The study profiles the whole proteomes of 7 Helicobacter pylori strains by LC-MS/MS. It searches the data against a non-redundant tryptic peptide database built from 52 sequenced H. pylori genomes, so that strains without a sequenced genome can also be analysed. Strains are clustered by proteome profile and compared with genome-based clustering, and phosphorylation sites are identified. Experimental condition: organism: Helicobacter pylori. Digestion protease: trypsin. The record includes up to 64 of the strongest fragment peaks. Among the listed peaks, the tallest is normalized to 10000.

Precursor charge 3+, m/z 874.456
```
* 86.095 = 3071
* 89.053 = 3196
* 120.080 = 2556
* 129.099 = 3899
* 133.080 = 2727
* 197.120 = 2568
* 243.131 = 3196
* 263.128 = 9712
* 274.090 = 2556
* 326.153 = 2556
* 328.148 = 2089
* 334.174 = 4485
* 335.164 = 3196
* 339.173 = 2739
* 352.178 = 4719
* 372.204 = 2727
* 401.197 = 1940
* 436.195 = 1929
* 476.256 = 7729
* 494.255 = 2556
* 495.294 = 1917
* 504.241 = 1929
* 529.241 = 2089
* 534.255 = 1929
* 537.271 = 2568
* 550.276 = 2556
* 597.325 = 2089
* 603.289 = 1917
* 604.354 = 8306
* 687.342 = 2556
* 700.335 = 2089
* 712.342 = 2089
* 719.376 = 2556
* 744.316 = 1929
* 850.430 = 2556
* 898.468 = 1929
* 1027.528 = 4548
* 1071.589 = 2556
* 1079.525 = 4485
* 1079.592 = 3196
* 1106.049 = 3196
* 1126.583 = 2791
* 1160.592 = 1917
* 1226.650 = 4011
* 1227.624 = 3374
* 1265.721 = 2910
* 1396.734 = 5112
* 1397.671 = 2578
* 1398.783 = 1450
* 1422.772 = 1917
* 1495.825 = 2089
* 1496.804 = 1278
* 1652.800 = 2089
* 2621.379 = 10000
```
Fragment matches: {"476.256": "y4+", "604.354": "y5+ +K", "719.376": "y6+ +D", "850.430": "y7+ +M", "1079.525": "y9+ +TQ", "898.468": "b8+", "1027.528": "b9+ +E", "1126.583": "b10+ +V", "1160.592": "y20-H2O++", "86.095": "immonium L/I", "120.080": "immonium F"}
Assignment: ALVKDEEIEVVGLFTQMDKPFGR (high, 90%)
Modified residues: none
Elemental formula: C118H189N29O36S
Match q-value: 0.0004
Protein: Methionyl-tRNA formyltransferase (fmt, A0ABD7CD12)
Organism: Helicobacter pylori
Neutral mass: 2620.346 Da
Residues the ladder does not order: A1-I8, V11-F14, T15-Q16, P20-R23